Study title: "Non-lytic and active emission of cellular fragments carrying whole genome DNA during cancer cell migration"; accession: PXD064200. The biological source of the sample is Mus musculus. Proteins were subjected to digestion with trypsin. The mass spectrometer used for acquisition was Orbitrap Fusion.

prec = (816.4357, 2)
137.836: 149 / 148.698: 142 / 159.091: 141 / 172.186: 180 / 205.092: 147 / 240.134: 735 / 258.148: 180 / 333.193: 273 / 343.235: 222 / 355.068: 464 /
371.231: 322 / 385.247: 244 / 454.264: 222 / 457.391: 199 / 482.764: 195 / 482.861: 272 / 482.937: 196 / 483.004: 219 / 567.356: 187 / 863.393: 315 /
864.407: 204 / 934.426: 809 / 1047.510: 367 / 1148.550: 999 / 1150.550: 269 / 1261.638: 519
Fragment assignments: 333.193 -> y2, 1047.510 -> y9, 1148.550 -> y10, 1261.638 -> y11, 258.148 -> b3, 371.231 -> b4, 240.134 -> b3-H2O, 567.356 -> b6-H2O, 343.235 -> a4, 385.247 -> int(SALL), 159.091 -> imm. W
Top hit: VSALLTPAEQTSTWK
Match confidence: strong
Monoisotopic mass: 1630.8566 Da; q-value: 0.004; Peptide ends: one end was not made by the enzyme